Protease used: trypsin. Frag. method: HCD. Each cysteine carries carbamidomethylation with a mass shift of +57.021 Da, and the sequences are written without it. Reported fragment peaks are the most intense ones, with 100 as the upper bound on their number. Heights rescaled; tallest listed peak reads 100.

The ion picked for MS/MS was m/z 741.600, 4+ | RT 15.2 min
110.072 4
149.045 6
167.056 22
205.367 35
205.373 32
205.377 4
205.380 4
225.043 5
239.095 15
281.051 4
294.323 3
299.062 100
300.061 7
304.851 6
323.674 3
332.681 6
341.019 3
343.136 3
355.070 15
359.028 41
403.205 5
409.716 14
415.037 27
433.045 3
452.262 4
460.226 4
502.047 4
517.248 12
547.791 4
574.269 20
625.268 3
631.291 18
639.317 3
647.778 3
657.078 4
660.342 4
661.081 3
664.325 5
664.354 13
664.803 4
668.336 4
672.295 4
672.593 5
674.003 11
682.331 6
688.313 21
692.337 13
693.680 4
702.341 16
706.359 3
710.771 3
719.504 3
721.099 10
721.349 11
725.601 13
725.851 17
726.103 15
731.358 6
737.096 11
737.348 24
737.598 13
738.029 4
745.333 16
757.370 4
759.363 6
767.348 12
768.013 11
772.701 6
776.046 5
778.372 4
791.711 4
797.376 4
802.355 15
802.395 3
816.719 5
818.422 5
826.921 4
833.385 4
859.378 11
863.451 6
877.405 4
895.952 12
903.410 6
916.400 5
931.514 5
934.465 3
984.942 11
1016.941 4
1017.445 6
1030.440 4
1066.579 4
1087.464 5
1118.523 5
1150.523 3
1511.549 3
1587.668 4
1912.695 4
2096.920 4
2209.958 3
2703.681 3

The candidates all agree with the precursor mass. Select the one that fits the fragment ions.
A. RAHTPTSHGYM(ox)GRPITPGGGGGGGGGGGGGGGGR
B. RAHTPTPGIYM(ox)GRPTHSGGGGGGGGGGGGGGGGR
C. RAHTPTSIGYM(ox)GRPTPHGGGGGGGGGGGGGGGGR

The peptide is RAHTPTPGIYM(ox)GRPTHSGGGGGGGGGGGGGGGGR (B).

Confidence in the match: 99%
What each peak is:
737.348 precursor-NH3(4+)
688.313 y10
574.269 y8
631.291 y9
725.851 precursor-CH4SO(4+) iso1
745.333 y11
702.341 b21(3+)
802.355 y12
726.103 precursor-CH4SO(4+) iso2
409.716 b8(2+)
664.354 b6
737.598 precursor-NH3(4+) iso1
725.601 precursor-CH4SO(4+)
767.348 y28(3+)
517.248 y7
737.096 precursor-H2O(4+)
859.378 y13
984.942 y25-CH4SO(2+)
721.349 b22(3+)
759.363 b24(3+)
332.681 b6(2+)
1017.445 y25(2+) iso1
1118.523 y28-CH4SO(2+)
916.400 y14
664.325 b19(3+)
1087.464 y17
818.422 b8
931.514 b9
403.205 y5
826.921 b15(2+)
460.226 y6
778.372 b25(3+)
1030.440 y16
797.376 b26(3+)
1016.941 y25(2+)
110.072 H immonium
547.791 b10(2+)
833.385 y22(2+)
1150.523 y28(2+)
323.674 b6-H2O(2+)